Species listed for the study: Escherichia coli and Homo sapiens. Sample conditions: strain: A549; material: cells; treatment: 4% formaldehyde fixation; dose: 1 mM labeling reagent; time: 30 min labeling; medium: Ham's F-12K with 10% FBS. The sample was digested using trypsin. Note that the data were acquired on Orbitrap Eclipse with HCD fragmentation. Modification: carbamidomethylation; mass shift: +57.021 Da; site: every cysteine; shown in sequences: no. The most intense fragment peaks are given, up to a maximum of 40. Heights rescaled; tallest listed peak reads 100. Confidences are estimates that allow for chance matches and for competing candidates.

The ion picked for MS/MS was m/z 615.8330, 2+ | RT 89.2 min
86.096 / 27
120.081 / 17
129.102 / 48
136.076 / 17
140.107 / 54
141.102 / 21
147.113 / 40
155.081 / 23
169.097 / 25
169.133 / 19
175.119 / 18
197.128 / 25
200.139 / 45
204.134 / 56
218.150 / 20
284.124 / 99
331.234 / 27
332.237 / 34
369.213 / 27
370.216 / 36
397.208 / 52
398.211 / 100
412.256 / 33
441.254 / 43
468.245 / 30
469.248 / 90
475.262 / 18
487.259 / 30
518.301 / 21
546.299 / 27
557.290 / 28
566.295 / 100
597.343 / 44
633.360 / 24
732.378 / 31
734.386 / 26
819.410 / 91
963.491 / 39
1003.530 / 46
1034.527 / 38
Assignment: NLK[Propionyl]SWASVNR
ID confidence: 0.90
Also possible: none
Modifications: propionylation on K3 | Formula: C54H87N17O16 | Theoretical neutral mass: 1229.6517 Da | Precursor mass error: -0.2 ppm | Bonds covered: 6 of 9 | Source protein: Pumilio homolog 3 (PUM3, Q15397) | Residues: 589-598 | Organism: Homo sapiens
Ion assignments: [(175.119, "y1 +R"), (475.262, "y4 +SVN"), (546.299, "y5 +A"), (732.378, "y6 +W"), (819.410, "y7 +S"), (1003.530, "y8 +K[Propionyl]"), (412.256, "b3 +NLK[Propionyl]"), (370.216, "y3-H2O"), (200.139, "a2"), (86.096, "imm L/I")]